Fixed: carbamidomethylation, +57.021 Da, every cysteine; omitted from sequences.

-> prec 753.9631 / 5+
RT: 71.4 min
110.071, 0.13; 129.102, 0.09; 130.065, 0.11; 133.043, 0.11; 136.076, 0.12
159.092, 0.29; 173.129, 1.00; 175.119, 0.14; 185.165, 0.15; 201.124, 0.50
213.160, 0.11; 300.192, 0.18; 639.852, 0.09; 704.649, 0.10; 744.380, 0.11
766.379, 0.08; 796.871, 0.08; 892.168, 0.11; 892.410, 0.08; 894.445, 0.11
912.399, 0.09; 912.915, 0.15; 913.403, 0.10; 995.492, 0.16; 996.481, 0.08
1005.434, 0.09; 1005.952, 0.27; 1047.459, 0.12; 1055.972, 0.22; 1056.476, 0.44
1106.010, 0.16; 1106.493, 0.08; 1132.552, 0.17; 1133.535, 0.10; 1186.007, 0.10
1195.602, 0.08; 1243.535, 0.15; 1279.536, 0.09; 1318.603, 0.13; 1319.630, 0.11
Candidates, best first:
#1 SLVLQRPQTWADCVTWACHHWHTQYSNNIR at M+1 (confidence 85%)
#2 SLVLQRPQTWADCVTWACHHWHTQ[Deamidated]YSNNIR (confidence 5%)
The 1 Da shift has two readings: isotope or deamidation.
Mods: only the fixed ones
Elemental formula: C166H242N52O46S2
Monoisotopic mass: 3763.7637 Da
Matched intensity: 67%
Protein's organism: Homo sapiens
Stretches of unproven order: S1-L2, L4-V14, A17-C18, Y25-I29
Fragment ions under the best match: 110.071: immonium H, 133.043: immonium C(cam), 136.076: immonium Y, 159.092: immonium W, 173.129: a2, 175.119: y1, 185.165: internal LV-CO, 201.124: b2, 213.160: internal LV, 300.192: b3, 766.379: y6, 796.871: y12++, 894.445: y7, 912.399: y14++, 995.492: y8, 1005.434: y15++, 1047.459: y16-NH3++, 1055.972: y16++, 1056.476: y16++ iso1, 1132.552: y9, 1318.603: y10

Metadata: The specimen is from Homo sapiens. Sample details: clinical group: histologically normal; time: adult; material: B cells; extract: SDS-PAGE gel protein fractionation; method: gel fractionation, LTQ Orbitrap Elite; fraction: 06. The digestion used trypsin. Peptides were fragmented with HCD.